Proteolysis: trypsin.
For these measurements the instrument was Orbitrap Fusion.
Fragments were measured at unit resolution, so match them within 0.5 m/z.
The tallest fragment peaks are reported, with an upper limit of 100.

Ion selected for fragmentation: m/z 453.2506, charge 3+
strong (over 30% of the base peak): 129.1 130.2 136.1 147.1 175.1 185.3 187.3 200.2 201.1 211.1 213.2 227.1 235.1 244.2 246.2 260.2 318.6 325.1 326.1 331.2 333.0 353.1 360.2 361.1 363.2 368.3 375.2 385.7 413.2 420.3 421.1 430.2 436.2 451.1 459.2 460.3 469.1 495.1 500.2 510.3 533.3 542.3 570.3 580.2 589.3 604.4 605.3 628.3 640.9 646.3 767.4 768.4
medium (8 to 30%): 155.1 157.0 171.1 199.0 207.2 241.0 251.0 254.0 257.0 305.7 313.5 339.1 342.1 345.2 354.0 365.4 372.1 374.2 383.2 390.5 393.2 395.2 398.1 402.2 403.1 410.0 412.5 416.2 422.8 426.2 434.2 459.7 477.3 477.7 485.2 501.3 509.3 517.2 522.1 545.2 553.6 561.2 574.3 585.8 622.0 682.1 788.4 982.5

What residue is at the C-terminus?
K, lysine.

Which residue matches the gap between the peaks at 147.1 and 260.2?
Taking the difference yields 113.1, in agreement with leucine or isoleucine (L/I), residue mass 113.1.

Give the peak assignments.
136.1,immonium Y
147.1,y1
185.3,a2
213.2,b2
260.2,y2
375.2,y3
413.2,b7^2
533.3,y5
574.3,b5-17
604.4,y6
767.4,y7
768.4,y7 M+1
982.5,y9

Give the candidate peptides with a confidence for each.
VLYSKYAGTDIK
Certainty: 98%

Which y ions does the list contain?
y1, y2, y3, y5, y6, y7 and y9.

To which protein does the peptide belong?
Co-chaperonin GroES (groES, Q10WQ5), residues 73 to 84.